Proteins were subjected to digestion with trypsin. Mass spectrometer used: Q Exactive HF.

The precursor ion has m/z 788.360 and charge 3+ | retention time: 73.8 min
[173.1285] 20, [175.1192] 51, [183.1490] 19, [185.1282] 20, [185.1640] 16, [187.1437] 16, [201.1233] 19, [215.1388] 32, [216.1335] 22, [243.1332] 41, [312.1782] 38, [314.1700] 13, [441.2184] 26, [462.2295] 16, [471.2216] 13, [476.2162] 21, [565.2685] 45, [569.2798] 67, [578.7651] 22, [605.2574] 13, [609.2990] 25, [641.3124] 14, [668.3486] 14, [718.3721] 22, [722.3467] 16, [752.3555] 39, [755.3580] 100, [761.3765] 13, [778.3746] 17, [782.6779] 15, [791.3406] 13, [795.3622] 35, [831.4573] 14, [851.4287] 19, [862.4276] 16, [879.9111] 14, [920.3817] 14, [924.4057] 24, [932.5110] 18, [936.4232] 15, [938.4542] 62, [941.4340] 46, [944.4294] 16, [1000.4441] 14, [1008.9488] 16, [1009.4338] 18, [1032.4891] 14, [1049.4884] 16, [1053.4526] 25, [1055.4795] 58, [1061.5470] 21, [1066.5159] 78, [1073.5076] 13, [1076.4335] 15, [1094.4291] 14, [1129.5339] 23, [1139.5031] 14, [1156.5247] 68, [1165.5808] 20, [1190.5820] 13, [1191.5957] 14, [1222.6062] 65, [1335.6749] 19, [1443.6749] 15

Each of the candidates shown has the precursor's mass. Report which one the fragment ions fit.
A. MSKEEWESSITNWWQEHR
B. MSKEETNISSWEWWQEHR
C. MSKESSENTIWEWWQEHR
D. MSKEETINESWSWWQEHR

A, sequence MSKEEWESSITNWWQEHR. b and y ion matches: 20 for A, 12 for B, 10 for C and 12 for D.

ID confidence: 0.90
Explained peaks: internal SI-CO at 173.1285, y1 at 175.1192, internal IT-CO at 187.1437, internal SI at 201.1233, internal IT at 215.1388, internal SK at 216.1335, y2 at 312.1782, y3 at 441.2184, y6++ at 471.2216, b4 at 476.2162, y4 at 569.2798, y8++ at 578.7651, b5 at 605.2574, y11++ at 722.3467, y5 at 755.3580, p-NH3+++ at 782.6779, b6 at 791.3406, y13++ at 879.9111, b7 at 920.3817, y6-NH3 at 924.4057, y6 at 941.4340, y14++ at 944.4294, y15-NH3++ at 1000.4441, y15++ at 1008.9488, y7 at 1055.4795, b9-H2O at 1076.4335, b9 at 1094.4291, y8-NH3 at 1139.5031, y8 at 1156.5247, y11 at 1443.6749